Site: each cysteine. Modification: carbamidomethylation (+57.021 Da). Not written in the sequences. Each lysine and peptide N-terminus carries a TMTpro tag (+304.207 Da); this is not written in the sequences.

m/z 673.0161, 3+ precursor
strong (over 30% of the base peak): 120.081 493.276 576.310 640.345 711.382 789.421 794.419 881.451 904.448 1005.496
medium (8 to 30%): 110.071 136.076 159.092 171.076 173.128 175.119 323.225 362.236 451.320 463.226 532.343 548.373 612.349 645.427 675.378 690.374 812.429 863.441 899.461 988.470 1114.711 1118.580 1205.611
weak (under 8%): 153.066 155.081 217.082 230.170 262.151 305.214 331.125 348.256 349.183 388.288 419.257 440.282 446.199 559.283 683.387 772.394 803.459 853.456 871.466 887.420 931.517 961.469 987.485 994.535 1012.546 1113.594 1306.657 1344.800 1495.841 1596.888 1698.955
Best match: GMFATSITDNVLNSSR (confidence 99%)
Mods: only the fixed ones | Chemical formula: C79[13C]7H142N22[15N]2O29S | Theoretical neutral mass: 2016.0271 Da | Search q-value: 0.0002 | Taxon: Rattus norvegicus
Fragment assignments: {"F immonium": 120.081, "y1+": 175.119, "internal TD": 217.082, "y2+": 262.151, "tag ion": 305.214, "internal TDN": 331.125, "y3+": 349.183, "b1+": 362.236, "y4-NH3+": 446.199, "y4+": 463.226, "b2+": 493.276, "y5-NH3+": 559.283, "y5+": 576.310, "a3+": 612.349, "b3+": 640.345, "y6+": 675.378, "a4+": 683.387, "b4+": 711.382, "y7-NH3+": 772.394, "y7+": 789.421, "b5-H2O+": 794.419, "b5+": 812.429, "a6+": 871.466, "b6-H2O+": 881.451, "y8-NH3+": 887.420, "b6+": 899.461, "y8+": 904.448, "y9-H2O+": 987.485, "y9-NH3+": 988.470, "b7-H2O+": 994.535, "y9+": 1005.496, "b7+": 1012.546, "b8+": 1113.594, "y10+": 1118.580, "y11+": 1205.611, "y12+": 1306.657}

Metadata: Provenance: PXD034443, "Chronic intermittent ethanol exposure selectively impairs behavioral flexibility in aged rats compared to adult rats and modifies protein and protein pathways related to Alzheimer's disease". Organism of origin: Rattus norvegicus. Sample details: material: hippocampus; time: aged (70 weeks old at start); tmt mix: ethanol gavage and water gavage rats; fraction: 11. Digestion enzyme: trypsin. Analysis was carried out on Q Exactive HF.